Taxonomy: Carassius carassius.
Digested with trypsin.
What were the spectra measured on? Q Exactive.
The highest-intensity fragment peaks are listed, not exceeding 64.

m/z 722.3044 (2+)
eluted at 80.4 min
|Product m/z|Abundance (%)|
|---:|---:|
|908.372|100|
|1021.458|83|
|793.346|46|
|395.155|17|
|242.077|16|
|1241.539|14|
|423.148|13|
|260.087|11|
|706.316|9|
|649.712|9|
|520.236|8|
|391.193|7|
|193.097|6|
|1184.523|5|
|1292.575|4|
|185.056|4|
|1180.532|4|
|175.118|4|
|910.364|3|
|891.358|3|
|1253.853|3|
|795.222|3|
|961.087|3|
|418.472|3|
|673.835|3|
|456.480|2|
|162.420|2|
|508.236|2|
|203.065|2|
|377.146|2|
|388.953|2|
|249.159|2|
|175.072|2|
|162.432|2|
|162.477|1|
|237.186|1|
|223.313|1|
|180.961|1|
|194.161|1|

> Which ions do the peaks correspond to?
175.072 a2
175.118 y1
185.056 b2-H2O
203.065 b2
242.077 b3-H2O
260.087 b3
391.193 y3
395.155 a4
423.148 b4
520.236 y4
706.316 y5
793.346 y6
908.372 y7
1021.458 y8
1184.523 y9
1241.539 y10

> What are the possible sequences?
DSGYIDSWESER (prob. 99%)

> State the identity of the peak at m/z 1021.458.
m/z 1021.458 is identified as y8, representing the last 8 residues (IDSWESER), charge 1+.

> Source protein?
LIM and calponin homology domains-containing protein 1a isoform X1 (limch1a, A0A6P6JJ26, Carassius auratus), residues 182 to 193.

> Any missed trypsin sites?
The peptide contains none.